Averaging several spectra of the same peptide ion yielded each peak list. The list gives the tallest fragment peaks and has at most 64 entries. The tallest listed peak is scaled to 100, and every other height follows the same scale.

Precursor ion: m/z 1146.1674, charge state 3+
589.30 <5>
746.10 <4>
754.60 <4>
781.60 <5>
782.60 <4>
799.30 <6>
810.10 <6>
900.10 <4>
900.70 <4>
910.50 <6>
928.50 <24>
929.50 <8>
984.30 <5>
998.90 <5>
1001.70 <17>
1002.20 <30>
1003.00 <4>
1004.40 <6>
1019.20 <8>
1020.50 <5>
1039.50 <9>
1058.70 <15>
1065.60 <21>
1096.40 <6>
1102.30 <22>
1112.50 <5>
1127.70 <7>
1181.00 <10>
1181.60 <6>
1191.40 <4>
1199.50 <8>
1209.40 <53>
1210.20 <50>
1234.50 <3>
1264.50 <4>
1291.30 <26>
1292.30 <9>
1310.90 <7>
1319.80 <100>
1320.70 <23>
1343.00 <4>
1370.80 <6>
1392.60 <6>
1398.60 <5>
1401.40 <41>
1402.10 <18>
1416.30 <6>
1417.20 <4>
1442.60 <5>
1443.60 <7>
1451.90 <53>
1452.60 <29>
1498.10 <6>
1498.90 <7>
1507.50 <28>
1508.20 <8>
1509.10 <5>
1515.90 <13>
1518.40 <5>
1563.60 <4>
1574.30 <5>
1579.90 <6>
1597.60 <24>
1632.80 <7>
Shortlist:
- DQYQTYGYGASSIFGYQHSEDESSFSVIDR, secure
Modified residues: none; Monoisotopic mass: 3435.4804 Da; Explained intensity: 54%; Protein match: Eukaryotic translation initiation factor 3 subunit D (moe1, O94236); Protein positions: 70-99
Explained peaks: 589.30 (y5); 799.30 (b6); 910.50 (y8); 928.50 (y16^2); 1001.70 (y17^2); 1019.20 (b8); 1039.50 (y9); 1058.70 (y18^2); 1181.00 (y21^2); 1199.50 (b21^2); 1209.40 (y22^2); 1234.50 (b11); 1291.30 (y23^2); 1319.80 (y24^2); 1401.40 (y25^2); 1451.90 (y26^2); 1507.50 (y13); 1515.90 (y27^2); 1563.60 (b14-H2O); 1574.30 (b28^2); 1597.60 (y28^2)

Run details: The biological material was derived from Schizosaccharomyces pombe. These are CID spectra. Expect fragment mass errors of up to 0.5 m/z.